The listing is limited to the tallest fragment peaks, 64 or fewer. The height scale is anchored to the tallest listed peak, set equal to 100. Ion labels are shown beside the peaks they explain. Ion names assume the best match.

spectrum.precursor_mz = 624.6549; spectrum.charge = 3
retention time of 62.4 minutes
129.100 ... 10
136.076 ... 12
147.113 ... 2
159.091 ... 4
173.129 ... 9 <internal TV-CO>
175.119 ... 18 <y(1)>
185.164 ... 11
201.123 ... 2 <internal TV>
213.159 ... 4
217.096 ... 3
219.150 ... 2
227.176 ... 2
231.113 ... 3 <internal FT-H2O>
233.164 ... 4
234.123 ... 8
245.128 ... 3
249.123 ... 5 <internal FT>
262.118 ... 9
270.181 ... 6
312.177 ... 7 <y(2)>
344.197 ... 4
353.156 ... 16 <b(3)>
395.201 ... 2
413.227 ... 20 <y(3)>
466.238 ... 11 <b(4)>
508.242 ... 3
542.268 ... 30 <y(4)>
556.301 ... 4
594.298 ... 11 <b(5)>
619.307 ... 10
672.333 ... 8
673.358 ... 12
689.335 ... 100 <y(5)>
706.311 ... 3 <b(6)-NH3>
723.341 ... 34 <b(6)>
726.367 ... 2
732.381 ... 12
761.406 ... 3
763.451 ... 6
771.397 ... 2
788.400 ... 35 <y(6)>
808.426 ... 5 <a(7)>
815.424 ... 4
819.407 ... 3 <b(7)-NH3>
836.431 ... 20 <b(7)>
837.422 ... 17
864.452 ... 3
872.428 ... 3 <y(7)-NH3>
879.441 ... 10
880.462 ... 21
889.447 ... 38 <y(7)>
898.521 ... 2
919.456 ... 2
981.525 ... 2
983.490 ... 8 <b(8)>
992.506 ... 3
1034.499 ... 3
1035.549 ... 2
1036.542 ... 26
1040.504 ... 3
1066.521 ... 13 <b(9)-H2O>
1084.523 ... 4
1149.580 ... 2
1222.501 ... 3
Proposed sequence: TNHIQELFTVFETHR (0.99)
Monoisotopic mass: 1870.9326 Da
Mass error: +5.5 ppm
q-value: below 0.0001
From protein: GS1 protein (SMACR_03751, A0A8S8ZME0)
Location: 152-166
Taxon: Sordaria macrospora
Measured neutral mass: 1870.943 Da
Residues the ladder does not order: T1-H3

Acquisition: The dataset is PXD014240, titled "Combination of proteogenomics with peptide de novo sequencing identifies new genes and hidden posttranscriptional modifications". The specimen is from Sordaria macrospora. The sample: strain: R19027 (wild type); genotype: wild type; genome: PRJNA391581; material: mycelium; time: 7 days; medium: BMM liquid medium; method: trypsin digestion, pH 8. Proteins were digested with trypsin.